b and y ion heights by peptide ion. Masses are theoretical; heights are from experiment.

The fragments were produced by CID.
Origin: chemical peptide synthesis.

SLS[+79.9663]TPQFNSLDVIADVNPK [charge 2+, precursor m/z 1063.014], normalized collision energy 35
358.208 60 y3
457.277 120 y4
469.169 30 b4
485.764 40 y9(2+)
566.222 10 b5
572.304 120 y5
585.822 20 y11(2+)
643.341 410 y6
756.425 180 y7
780.407 40 y14(2+)
828.933 999 y15(2+)
855.493 90 y8
879.457 310 y16(2+)
955.392 50 b8
970.520 330 y9
1019.498 100 y18(2+)
1042.424 10 b9
1083.604 60 y10
1170.636 70 y11
1284.679 80 y12
1369.604 20 b12
1431.748 50 y13
1482.688 40 b13
1553.725 20 b14
1559.806 40 y14
1656.859 160 y15
1757.907 10 y16
1767.820 30 b16
1881.863 10 b17
1924.905 10 y17

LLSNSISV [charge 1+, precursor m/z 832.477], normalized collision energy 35
314.207 59 b3
405.234 12 y4
428.250 107 b4
515.282 321 b5
519.277 48 y5
606.309 190 y6
628.366 999 b6
715.398 250 b7
719.393 24 y7

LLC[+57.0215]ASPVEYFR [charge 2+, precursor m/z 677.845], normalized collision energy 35
227.175 60 b2
322.187 90 y2
357.184 10 y5(2+)
387.206 190 b3
405.711 10 y6(2+)
449.227 20 y7(2+)
458.243 140 b4
484.745 30 y8(2+)
485.251 90 y3
545.275 210 b5
564.761 999 y9(2+)
614.293 150 y4
621.303 150 y10(2+)
642.328 90 b6
713.362 30 y5
741.396 50 b7
810.414 759 y6
870.439 60 b8
897.446 569 y7
968.484 390 y8
1033.502 50 b9
1128.514 330 y9
1180.571 60 b10

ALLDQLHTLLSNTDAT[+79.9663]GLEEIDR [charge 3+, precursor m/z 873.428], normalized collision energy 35
290.146 100 y2
298.213 20 b3
331.161 30 y5(2+)
387.703 20 y6(2+)
403.230 180 y3
413.239 50 b4
446.748 60 b8(2+)
503.290 70 b9(2+)
506.721 40 y8(2+)
532.273 460 y4
541.298 40 b5
542.240 80 y9(2+)
559.832 100 b10(2+)
599.753 30 y10(2+)
603.348 380 b11(2+)
650.277 190 y11(2+)
654.382 70 b6
660.370 140 b12(2+)
661.315 999 y5
707.298 140 y12(2+)
710.893 360 b13(2+)
750.814 350 y13(2+)
768.407 210 b14(2+)
774.399 200 y6
791.441 50 b7
803.925 230 b15(2+)
807.356 120 y14(2+)
831.421 589 y7
863.898 50 y15(2+)
892.489 60 b8
914.422 290 y16(2+)
922.943 150 b17(2+)
979.485 300 b18(2+)
982.952 80 y17(2+)
1005.573 220 b9
1012.435 180 y8
1039.494 30 y18(2+)
1044.006 190 b19(2+)
1083.472 160 y9
1103.523 30 y19(2+)
1108.528 300 b20(2+)
1118.657 490 b10
1161.036 130 y20(2+)
1165.070 140 b21(2+)
1198.499 180 y10
1205.689 130 b11
1217.578 100 y21(2+)
1222.583 60 b22(2+)
1299.546 70 y11
1319.732 100 b12
1413.589 10 y12
1500.621 20 y13
1535.806 20 b14